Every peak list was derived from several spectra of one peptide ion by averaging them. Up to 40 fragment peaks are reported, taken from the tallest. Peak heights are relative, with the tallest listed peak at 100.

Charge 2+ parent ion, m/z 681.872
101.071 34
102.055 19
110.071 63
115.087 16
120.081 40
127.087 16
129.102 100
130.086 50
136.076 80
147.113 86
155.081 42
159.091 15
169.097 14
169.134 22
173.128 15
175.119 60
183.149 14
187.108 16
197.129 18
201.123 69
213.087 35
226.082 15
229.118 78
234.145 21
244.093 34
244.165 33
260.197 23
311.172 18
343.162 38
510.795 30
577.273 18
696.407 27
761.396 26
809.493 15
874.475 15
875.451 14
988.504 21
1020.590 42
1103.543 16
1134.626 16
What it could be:
#1 VENPNLHDLAIK - high
Elemental formula: C60H99N17O19
Cleavages seen: 6 of 11
Residues the ladder does not order: V1-E2, P4-N5, H7-A10
Fragment assignments:
147.113  y1
260.197  y2
696.407  y6
809.493  y7
1020.590  y9
510.795  y9²⁺
1134.626  y10
229.118  b2
343.162  b3
1103.543  b10
129.102  y1-H2O
130.086  y1-NH3
201.123  a2
226.082  int. EN-H2O
244.093  int. EN
577.273  int. PNLHD
102.055  imm. E
110.071  imm. H

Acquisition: The sample material stems from Escherichia coli. The fragmentation method was HCD.